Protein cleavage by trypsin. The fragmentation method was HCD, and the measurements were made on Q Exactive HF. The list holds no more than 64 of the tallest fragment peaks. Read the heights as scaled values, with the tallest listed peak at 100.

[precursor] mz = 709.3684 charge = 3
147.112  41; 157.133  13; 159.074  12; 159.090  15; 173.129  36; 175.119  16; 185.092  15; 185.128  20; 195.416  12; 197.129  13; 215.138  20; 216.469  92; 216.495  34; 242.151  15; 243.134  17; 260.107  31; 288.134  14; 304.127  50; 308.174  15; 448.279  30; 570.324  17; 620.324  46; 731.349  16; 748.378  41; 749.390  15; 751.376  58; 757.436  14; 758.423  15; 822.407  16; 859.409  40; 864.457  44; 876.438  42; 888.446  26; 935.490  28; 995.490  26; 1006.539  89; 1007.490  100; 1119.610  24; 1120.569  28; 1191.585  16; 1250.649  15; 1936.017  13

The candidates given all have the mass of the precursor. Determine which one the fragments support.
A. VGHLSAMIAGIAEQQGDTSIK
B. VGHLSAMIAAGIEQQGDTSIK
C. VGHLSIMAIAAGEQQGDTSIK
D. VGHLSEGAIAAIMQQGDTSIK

Answer: D, VGHLSEGAIAAIMQQGDTSIK.

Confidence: 99%
Annotation: 147.112 is y1; 448.279 is y4; 620.324 is y6; 748.378 is y7; 876.438 is y8; 1007.490 is y9; 1120.569 is y10; 1191.585 is y11; 751.376 is b8; 864.457 is b9; 935.490 is b10; 1006.539 is b11; 1119.610 is b12; 1250.649 is b13; 731.349 is y7-NH3; 859.409 is y8-NH3; 157.133 is int. AI-CO; 185.128 is int. AI; 242.151 is int. GAI; 260.107 is int. MQ